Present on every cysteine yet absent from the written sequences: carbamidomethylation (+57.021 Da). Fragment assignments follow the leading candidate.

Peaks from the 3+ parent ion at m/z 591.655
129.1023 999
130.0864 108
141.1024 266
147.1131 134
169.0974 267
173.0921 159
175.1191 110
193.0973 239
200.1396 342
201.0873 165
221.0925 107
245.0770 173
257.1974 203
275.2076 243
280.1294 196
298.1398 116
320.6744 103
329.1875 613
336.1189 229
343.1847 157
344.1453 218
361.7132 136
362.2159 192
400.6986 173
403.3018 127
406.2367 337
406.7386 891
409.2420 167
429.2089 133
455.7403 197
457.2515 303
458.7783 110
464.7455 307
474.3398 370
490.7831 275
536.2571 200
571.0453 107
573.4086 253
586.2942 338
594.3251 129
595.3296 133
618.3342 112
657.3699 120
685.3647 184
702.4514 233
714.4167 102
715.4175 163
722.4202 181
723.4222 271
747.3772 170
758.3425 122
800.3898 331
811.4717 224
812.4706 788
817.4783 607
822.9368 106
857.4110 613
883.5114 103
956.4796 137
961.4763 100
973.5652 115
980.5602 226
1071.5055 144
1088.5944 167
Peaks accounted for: 147.1131 y1, 275.2076 y2, 403.3018 y3, 474.3398 y4, 573.4086 y5, 702.4514 y6, 817.4783 y7, 409.2420 y7(2+), 458.7783 y8(2+), 973.5652 y9, 1088.5944 y10, 457.2515 b4, 586.2942 b5, 685.3647 b6, 343.1847 b6(2+), 800.3898 b7, 400.6986 b7(2+), 857.4110 b8, 429.2089 b8(2+), 956.4796 b9, 1071.5055 b10, 536.2571 b10(2+), 129.1023 y1-H2O, 130.0864 y1-NH3, 257.1974 y2-H2O, 657.3699 a6, 344.1453 DEV internal
Matches: {"RKGDEVDGVDEVAKKK": 0.99}
Elemental formula: C74H129N23O27; Theoretical neutral mass: 1771.9428 Da; Bond coverage: 12 of 15; Taxon: Homo sapiens; Neutral mass: 1771.943 Da; Order not fixed by the main ion series: R1-D4

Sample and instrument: The sample derives from Homo sapiens. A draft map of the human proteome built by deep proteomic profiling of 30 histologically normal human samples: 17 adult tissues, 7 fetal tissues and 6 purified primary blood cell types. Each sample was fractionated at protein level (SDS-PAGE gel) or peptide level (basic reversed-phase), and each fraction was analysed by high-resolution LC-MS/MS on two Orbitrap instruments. Sample details: clinical group: histologically normal; time: fetal; material: ovary; extract: basic reversed-phase peptide fractionation; method: basic reversed-phase fractionation, LTQ Orbitrap Elite; fraction: 06. The sample was digested using trypsin. The technique used to fragment the peptides was HCD.